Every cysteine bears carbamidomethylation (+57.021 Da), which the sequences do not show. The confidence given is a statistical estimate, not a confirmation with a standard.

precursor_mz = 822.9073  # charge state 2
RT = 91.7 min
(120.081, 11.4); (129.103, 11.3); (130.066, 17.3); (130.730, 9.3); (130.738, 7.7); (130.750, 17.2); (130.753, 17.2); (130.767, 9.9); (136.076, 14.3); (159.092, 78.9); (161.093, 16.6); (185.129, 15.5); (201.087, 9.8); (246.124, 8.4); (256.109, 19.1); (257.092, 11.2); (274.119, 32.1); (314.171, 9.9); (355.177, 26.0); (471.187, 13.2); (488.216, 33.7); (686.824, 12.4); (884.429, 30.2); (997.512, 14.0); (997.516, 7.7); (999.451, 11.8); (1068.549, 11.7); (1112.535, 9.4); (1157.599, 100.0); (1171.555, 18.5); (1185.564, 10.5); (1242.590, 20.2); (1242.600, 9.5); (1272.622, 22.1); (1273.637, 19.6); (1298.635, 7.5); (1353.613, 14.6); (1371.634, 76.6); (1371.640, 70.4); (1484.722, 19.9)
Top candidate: WSVDPLDRAMAELAA
Assignment confidence: 99%
Modifications: none
Chemical formula: C72H113N19O23S
Explained intensity: 60%
Bond coverage: 7 of 14
From protein: Gelsolin (GSN, P06396)
Neutral mass: 1643.800 Da
Residues the ladder does not order: W1-S2, P5-M10
Fragment matches: 161.093: y2 | 1157.599: y11 | 1272.622: y12 | 274.119: b2 | 488.216: b4 | 1171.555: b10 | 1242.590: b11 | 1371.634: b12 | 1484.722: b13 | 256.109: b2-H2O | 355.177: b3-H2O | 1353.613: b12-H2O | 246.124: a2 | 185.129: int. LA | 201.087: int. AE | 314.171: int. AEL | 159.092: immonium W

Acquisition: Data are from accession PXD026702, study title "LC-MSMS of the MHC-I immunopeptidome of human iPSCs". Origin (species): Homo sapiens. Enzyme field: none; sample not digested. Analysis was carried out on Q Exactive HF.